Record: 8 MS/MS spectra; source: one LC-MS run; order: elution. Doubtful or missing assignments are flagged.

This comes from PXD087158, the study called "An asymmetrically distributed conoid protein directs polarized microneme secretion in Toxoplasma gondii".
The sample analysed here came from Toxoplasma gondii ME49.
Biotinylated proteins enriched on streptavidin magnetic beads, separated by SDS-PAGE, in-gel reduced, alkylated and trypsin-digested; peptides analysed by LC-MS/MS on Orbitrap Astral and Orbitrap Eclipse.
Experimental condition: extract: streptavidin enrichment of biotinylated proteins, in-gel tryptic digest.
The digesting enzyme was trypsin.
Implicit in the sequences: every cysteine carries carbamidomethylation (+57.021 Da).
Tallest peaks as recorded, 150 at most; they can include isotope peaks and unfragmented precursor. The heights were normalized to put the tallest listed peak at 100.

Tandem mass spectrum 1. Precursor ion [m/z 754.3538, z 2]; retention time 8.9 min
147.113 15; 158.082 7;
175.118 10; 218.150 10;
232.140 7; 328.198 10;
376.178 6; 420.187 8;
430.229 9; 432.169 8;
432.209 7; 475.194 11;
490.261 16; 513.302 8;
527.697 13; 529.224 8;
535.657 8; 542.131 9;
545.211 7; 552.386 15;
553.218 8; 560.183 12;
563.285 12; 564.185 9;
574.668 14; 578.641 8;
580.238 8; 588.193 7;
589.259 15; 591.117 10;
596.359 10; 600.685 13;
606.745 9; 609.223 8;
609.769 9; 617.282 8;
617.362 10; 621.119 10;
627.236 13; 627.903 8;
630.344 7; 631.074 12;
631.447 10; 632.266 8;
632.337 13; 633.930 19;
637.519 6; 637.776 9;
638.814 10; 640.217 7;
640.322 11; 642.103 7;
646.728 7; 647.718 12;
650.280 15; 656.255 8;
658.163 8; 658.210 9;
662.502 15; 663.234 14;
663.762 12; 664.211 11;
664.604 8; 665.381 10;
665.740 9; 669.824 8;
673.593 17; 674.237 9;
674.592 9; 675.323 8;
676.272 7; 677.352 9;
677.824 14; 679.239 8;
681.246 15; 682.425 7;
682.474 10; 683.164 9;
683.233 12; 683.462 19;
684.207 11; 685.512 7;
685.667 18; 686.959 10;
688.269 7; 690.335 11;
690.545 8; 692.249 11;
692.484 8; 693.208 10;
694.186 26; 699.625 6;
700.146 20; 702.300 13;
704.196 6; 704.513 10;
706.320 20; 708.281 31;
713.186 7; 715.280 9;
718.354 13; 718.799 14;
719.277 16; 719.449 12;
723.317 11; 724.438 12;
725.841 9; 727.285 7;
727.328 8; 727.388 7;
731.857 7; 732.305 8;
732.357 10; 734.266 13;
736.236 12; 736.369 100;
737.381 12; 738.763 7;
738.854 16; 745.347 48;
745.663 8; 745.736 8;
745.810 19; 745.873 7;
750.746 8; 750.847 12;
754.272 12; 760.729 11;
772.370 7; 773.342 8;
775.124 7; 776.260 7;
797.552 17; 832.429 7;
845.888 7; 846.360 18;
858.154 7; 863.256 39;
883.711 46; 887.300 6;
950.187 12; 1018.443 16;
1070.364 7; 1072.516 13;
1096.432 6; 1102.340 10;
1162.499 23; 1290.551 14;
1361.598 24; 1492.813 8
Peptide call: SSREEGAEATGSQAK, probability 0.90
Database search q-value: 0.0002
Protein match: Acetyl-CoA carboxylase ACC1 (ACC1, S8FE00)
Order not shown by the fragments: S1-E5, G6-E8, A9-T10, G11-S12
Annotation: 147.113 = y1 | 218.150 = y2 | 328.198 = y3-H2O | 490.261 = y5 | 589.259 = b5 | 745.347 = precursor-H2O++ | 846.360 = b8 | 1018.443 = b10 | 1162.499 = b12 | 1290.551 = b13 | 1361.598 = b14

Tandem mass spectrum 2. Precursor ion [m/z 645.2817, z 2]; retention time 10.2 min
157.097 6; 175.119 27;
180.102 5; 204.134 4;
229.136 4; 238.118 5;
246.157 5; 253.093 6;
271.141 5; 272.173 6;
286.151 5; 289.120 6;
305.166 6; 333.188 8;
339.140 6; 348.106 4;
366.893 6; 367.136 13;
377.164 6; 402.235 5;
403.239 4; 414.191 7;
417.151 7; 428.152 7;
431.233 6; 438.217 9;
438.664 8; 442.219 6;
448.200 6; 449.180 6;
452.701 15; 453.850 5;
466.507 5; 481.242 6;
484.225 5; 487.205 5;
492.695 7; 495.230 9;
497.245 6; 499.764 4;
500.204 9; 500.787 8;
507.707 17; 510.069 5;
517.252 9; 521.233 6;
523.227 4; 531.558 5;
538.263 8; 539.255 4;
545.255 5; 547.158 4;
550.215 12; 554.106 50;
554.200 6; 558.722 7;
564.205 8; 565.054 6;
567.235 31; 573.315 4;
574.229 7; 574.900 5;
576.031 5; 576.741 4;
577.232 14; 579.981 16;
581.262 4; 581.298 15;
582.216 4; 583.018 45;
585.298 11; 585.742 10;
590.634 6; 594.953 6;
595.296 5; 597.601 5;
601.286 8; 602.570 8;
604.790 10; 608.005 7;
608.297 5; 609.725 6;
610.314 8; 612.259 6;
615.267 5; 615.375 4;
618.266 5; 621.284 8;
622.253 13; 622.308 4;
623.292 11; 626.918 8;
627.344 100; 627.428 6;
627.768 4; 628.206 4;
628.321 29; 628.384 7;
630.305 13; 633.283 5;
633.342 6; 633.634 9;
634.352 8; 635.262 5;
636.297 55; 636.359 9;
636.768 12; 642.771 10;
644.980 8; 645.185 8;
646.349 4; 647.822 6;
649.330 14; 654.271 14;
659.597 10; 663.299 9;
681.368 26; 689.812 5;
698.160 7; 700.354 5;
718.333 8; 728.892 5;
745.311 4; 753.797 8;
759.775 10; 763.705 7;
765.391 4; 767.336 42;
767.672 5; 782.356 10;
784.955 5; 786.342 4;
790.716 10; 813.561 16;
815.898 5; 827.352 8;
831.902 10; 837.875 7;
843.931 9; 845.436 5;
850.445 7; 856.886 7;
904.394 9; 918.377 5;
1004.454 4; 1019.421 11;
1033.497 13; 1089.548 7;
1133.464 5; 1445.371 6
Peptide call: GVNDHMSSEASR, probability 0.99
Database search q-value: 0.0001
Protein match: Bradyzoite-formation deficient protein 1 (BFD1, S8GIB3)
Order not shown by the fragments: G1-V2, S7-E9, A10-S11
Annotation: 157.097 = b2 | 175.119 = y1 | 271.141 = b3 | 333.188 = y3 | 367.136 = internal NDH | 452.701 = y8++ | 495.230 = a5 | 523.227 = b5 | 558.722 = y10-NH3++ | 567.235 = y10++ | 636.297 = y6 | 636.768 = precursor-NH3++ | 654.271 = b6 | 767.336 = y7 | 904.394 = y8 | 1019.421 = y9 | 1133.464 = y10

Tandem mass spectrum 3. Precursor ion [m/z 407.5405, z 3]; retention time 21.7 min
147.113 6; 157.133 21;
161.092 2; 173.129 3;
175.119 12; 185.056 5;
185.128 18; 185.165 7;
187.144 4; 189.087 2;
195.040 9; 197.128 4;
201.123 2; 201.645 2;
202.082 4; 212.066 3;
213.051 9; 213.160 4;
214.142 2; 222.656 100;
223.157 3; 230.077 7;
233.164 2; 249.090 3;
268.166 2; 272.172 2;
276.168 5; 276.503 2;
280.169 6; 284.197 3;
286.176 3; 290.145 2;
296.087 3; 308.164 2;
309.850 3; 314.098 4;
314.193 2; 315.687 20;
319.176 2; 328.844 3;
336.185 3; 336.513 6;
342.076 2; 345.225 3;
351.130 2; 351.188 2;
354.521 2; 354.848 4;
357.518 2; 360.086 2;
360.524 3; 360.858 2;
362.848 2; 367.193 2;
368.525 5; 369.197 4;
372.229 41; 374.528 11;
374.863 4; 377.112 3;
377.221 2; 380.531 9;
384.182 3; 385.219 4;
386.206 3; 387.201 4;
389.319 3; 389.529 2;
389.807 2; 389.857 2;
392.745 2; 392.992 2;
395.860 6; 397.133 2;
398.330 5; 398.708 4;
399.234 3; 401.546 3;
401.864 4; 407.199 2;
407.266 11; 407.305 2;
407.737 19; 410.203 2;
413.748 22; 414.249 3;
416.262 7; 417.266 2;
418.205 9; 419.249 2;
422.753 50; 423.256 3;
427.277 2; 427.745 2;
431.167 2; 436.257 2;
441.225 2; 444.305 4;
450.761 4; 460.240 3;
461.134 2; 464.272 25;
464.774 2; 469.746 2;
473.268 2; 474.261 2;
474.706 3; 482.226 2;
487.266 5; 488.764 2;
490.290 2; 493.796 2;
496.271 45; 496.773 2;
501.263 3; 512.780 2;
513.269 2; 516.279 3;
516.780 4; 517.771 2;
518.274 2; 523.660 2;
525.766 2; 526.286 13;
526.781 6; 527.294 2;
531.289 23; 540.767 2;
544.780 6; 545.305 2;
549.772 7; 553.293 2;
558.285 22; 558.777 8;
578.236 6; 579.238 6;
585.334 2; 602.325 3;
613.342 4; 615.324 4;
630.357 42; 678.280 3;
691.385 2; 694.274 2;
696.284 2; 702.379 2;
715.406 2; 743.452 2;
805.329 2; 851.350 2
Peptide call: DNM[+15.9949]TLADIRR, probability 0.99
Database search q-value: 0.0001
Protein match: STEEP1 domain-containing protein (TGME49_269410, S8EY60)
Order not shown by the fragments: I8-R9
Annotation: 157.133 = internal LA-CO | 175.119 = y1 | 185.128 = internal LA | 202.082 = a2 | 212.066 = b2-H2O | 213.051 = b2-NH3 | 214.142 = y3-NH3++ | 222.656 = y3++ | 223.157 = y3++ 13C | 230.077 = b2 | 249.090 = internal M[+15.9949]T | 268.166 = internal TLA-H2O | 280.169 = y4++ | 286.176 = internal TLA | 314.193 = y2-NH3 | 315.687 = y5++ | 360.086 = b3-NH3 | 369.197 = y9+++ | 372.229 = y6++ | 377.112 = b3 | 385.219 = internal DIR | 386.206 = precursor-CH4SO+++ | 401.864 = precursor-NH3+++ | 413.748 = y7-H2O++ | 414.249 = y7-H2O++ 13C | 422.753 = y7++ | 423.256 = y7++ 13C | 427.277 = y3-NH3 | 444.305 = y3 | 461.134 = b4-NH3 | 464.272 = y8-CH4SO++ | 464.774 = y8-CH4SO++ 13C | 487.266 = y8-H2O++ | 496.271 = y8++ | 496.773 = y8++ 13C | 544.780 = y9-NH3++ | 553.293 = y9++ | 613.342 = y5-NH3 | 743.452 = y6

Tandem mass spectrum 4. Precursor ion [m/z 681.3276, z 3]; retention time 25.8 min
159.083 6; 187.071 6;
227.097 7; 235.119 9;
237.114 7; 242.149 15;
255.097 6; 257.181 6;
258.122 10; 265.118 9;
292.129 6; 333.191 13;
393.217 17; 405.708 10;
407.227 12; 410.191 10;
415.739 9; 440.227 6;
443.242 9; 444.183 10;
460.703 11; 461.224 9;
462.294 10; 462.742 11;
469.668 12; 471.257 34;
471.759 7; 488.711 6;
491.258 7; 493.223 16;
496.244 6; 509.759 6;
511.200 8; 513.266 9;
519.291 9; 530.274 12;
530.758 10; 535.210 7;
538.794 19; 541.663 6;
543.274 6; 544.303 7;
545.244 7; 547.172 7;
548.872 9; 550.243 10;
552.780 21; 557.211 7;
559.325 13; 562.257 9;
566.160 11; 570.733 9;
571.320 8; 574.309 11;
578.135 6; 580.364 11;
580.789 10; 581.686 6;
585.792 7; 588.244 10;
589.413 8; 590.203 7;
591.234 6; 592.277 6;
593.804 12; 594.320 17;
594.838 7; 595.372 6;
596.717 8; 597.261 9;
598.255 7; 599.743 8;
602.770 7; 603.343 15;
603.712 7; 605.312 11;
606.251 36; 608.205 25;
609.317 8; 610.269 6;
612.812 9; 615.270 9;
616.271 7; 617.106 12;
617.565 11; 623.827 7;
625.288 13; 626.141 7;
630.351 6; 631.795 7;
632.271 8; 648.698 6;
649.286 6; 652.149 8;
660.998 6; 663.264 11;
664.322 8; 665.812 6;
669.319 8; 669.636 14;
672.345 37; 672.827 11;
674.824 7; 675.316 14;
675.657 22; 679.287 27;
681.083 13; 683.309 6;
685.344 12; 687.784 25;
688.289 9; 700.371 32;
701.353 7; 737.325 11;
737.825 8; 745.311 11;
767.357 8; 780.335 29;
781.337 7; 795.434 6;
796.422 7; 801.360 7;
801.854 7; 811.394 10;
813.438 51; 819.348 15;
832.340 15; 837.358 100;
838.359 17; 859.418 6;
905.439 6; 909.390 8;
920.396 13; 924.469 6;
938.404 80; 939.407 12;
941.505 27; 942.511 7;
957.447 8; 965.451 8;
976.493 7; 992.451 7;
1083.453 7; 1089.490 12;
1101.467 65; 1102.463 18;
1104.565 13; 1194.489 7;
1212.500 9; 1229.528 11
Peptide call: KKGEQEIQYTGTADCWK, probability 0.99
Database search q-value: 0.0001
Protein match: ADP/ATP translocase (TGME49_249900, A0A125YLS6)
Order not shown by the fragments: K2-Q5, E6-I7, A13-D14, W16-K17
Annotation: 187.071 = internal GE | 242.149 = internal IQ | 265.118 = internal YT | 292.129 = internal QY | 333.191 = y2 | 407.227 = b7++ | 460.703 = y8-H2O++ | 462.742 = b8-NH3++ | 471.257 = b8++ | 471.759 = b8++ 13C | 493.223 = y3 | 571.320 = b5 | 615.270 = y10++ | 675.316 = precursor-H2O+++ | 675.657 = precursor-NH3+++ | 679.287 = y5 | 780.335 = y6 | 781.337 = y6 13C | 795.434 = b7-H2O | 796.422 = b7-NH3 | 819.348 = y7-H2O | 837.358 = y7 | 838.359 = y7 13C | 920.396 = y8-H2O | 938.404 = y8 | 939.407 = y8 13C | 941.505 = b8 | 942.511 = b8 13C | 957.447 = y16++ | 1083.453 = y9-H2O | 1101.467 = y9 | 1102.463 = y9 13C | 1104.565 = b9 | 1212.500 = y10-NH3 | 1229.528 = y10

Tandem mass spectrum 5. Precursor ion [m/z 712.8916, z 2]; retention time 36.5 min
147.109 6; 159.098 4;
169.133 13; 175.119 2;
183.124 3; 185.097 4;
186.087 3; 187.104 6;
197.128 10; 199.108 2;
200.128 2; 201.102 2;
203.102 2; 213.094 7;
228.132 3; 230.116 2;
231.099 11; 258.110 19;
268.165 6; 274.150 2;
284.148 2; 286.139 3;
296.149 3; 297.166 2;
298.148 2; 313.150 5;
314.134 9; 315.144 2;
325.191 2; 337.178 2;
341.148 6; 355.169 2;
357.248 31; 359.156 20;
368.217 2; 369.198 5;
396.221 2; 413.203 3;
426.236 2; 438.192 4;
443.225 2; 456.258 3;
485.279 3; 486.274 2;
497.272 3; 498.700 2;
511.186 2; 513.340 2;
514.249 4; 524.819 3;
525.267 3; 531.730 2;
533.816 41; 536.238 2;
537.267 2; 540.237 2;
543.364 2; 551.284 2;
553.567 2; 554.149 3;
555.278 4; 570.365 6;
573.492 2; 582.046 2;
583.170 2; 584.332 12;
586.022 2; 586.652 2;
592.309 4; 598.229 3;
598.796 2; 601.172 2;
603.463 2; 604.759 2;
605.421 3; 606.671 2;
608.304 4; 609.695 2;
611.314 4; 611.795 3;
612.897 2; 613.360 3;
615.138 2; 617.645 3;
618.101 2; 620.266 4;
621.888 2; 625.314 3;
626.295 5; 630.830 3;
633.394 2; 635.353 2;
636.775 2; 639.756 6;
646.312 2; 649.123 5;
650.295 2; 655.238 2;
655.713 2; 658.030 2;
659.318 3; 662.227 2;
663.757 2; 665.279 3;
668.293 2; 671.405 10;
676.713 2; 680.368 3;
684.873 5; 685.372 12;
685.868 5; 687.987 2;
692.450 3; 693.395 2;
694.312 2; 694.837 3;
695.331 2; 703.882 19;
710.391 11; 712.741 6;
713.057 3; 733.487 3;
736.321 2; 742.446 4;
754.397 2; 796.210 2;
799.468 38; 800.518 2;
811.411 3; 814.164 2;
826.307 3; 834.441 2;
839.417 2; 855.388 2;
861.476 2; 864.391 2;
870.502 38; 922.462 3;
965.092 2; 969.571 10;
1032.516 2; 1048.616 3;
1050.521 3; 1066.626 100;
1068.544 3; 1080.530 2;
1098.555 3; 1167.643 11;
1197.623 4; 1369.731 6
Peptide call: GAETPVAGATGGVPLK, probability 0.99
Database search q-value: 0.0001
Protein match: Uncharacterized protein (TGME49_314700, S8G2N0)
Order not shown by the fragments: G1-E3, G12-V13, P14-K16
Annotation: 169.133 = internal PV-CO | 197.128 = internal PV | 199.108 = internal TP | 203.102 = internal ET-CO | 228.132 = internal VAG | 230.116 = a3 | 231.099 = internal ET | 258.110 = b3 | 268.165 = internal PVA | 341.148 = b4-H2O | 357.248 = y3 | 359.156 = b4 | 396.221 = internal PVAGA | 438.192 = b5-H2O | 497.272 = internal PVAGAT | 513.340 = y5 | 524.819 = y12-H2O++ | 533.816 = y12++ | 537.267 = b6-H2O | 555.278 = b6 | 570.365 = y6 | 584.332 = y13++ | 608.304 = b7-H2O | 671.405 = y7 | 703.882 = precursor-H2O++ | 742.446 = y8 | 799.468 = y9 | 870.502 = y10 | 969.571 = y11 | 1048.616 = y12-H2O | 1050.521 = b13-H2O | 1066.626 = y12 | 1068.544 = b13

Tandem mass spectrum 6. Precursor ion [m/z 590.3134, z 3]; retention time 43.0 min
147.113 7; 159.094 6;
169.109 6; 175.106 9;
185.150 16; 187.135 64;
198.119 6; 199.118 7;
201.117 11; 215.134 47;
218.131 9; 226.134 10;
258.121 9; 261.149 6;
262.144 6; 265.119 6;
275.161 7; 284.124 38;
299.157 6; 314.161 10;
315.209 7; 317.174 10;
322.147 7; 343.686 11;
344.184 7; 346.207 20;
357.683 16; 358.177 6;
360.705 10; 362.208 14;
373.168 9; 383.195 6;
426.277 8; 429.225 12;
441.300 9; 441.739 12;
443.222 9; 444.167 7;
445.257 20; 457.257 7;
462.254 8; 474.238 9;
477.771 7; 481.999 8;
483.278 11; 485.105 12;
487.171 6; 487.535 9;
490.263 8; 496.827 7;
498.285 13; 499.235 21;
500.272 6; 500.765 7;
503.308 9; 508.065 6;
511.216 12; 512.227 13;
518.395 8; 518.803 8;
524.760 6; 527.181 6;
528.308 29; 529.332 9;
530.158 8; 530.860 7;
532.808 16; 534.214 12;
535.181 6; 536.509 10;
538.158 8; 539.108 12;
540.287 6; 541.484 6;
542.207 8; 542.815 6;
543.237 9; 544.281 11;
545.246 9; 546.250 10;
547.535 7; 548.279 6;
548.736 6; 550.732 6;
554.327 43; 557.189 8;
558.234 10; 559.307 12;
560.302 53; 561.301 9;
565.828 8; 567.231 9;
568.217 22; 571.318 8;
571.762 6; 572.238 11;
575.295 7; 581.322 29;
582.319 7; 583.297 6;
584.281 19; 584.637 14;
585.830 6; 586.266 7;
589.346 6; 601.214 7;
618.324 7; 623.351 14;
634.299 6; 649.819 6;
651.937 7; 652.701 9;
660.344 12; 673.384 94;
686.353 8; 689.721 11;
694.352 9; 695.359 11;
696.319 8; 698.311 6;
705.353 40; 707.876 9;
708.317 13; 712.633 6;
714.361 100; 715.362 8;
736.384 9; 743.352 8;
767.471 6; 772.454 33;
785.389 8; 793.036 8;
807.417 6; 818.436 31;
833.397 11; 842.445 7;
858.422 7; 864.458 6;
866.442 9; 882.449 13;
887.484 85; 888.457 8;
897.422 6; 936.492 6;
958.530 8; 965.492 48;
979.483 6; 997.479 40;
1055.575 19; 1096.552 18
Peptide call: KPQSICPADVIDVAQK, probability 0.99
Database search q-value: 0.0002
Protein match: CRAL/TRIO domain-containing protein (TGME49_203390, S8F936)
Order not shown by the fragments: K1-I5, D12-V13, A14-Q15
Annotation: 147.113 = y1 | 284.124 = internal PAD | 346.207 = y3 | 357.683 = b6++ | 499.235 = b9++ | 554.327 = b5 | 560.302 = y5 | 561.301 = y5 13C | 584.637 = precursor-NH3+++ | 586.266 = internal PQSIC | 673.384 = y6 | 714.361 = b6 | 715.362 = b6 13C | 772.454 = y7 | 882.449 = b8 | 887.484 = y8 | 958.530 = y9 | 997.479 = b9 | 1055.575 = y10 | 1096.552 = b10

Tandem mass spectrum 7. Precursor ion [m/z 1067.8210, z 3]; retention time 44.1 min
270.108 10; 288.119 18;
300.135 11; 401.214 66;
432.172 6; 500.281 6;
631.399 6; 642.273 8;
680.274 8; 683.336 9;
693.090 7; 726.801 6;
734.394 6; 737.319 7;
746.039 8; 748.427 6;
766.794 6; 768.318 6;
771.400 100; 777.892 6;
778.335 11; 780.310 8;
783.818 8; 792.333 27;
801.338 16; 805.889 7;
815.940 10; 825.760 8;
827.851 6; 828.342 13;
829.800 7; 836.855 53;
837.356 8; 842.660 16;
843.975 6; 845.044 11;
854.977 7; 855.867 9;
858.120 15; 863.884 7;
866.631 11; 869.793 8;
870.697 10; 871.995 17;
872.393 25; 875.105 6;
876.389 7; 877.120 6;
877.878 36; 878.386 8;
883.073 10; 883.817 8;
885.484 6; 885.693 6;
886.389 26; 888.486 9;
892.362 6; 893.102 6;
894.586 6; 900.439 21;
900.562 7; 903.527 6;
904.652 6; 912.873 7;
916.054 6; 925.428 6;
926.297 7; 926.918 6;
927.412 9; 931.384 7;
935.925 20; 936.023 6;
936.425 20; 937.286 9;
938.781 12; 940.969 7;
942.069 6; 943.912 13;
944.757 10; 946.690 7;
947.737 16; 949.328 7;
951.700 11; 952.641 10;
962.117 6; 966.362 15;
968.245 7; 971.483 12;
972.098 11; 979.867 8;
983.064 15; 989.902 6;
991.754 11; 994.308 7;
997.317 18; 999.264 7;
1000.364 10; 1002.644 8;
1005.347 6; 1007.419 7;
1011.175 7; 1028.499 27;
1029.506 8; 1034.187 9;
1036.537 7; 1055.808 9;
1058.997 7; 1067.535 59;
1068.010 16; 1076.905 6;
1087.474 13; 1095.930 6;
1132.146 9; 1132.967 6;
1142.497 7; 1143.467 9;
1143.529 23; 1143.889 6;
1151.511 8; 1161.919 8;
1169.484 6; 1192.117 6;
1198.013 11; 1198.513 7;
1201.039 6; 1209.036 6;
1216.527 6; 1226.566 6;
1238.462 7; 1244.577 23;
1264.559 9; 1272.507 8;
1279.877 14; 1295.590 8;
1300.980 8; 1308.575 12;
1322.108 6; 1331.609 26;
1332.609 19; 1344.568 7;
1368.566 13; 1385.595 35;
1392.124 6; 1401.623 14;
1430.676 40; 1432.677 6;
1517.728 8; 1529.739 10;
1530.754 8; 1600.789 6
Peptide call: QGENRGEEDQEISEAVVSTDGAEPSSVPER, probability 0.99
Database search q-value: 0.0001
Protein match: PLU-1 family protein (TGME49_253750, S8F7G4)
Order not shown by the fragments: Q1-Q10, S13-E14, P28-R30
Annotation: 270.108 = internal SEA-H2O | 288.119 = internal SEA | 401.214 = y3 | 500.281 = y4 | 771.400 = y7 | 792.333 = b14-H2O++ | 801.338 = b14++ | 827.851 = b15-H2O++ | 828.342 = b15-NH3++ | 836.855 = b15++ | 837.356 = b15++ 13C | 877.878 = b16-NH3++ | 878.386 = b16-NH3++ 13C | 886.389 = b16++ | 900.439 = y8 | 926.918 = b17-H2O++ | 927.412 = b17-NH3++ | 935.925 = b17++ | 936.425 = b17++ 13C | 971.483 = y9 | 1028.499 = y10 | 1029.506 = y10 13C | 1087.474 = b20++ | 1142.497 = b22-H2O++ | 1143.467 = b10 | 1143.529 = y11 | 1151.511 = b22++ | 1226.566 = y12-H2O | 1244.577 = y12 | 1264.559 = b24++ | 1272.507 = b11 | 1331.609 = y13 | 1332.609 = y13 13C | 1368.566 = b12-NH3 | 1385.595 = b12 | 1392.124 = b27-H2O++ | 1430.676 = y14 | 1529.739 = y15 | 1530.754 = y15 13C | 1600.789 = y16

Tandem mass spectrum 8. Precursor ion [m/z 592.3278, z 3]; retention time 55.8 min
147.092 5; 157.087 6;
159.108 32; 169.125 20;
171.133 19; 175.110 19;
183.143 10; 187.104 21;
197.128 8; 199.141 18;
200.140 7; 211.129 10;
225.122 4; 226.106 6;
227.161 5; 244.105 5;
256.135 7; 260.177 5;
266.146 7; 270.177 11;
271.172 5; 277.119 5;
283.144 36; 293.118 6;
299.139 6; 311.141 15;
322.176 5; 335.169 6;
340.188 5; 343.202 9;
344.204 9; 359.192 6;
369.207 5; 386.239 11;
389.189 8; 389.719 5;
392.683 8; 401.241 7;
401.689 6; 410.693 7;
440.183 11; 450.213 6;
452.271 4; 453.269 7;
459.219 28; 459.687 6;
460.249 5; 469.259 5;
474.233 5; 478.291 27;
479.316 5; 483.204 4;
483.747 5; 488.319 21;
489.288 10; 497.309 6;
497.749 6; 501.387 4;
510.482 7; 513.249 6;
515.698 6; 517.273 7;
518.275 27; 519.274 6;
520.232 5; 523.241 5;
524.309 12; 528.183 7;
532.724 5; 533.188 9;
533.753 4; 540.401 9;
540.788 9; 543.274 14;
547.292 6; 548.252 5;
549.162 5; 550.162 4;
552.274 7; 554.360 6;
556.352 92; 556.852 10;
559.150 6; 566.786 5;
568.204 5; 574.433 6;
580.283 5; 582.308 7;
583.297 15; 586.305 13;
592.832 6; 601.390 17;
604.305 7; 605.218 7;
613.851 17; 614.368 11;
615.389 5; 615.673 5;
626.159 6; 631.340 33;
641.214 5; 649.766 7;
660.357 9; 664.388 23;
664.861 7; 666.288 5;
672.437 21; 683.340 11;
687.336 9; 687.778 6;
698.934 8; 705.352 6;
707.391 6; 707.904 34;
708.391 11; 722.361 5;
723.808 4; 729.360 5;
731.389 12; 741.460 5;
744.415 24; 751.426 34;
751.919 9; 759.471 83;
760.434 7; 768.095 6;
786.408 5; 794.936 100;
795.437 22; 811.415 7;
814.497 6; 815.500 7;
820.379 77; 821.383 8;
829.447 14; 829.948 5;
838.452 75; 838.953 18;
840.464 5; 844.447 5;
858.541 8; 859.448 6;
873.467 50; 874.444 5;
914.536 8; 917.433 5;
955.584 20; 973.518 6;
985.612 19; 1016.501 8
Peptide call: none found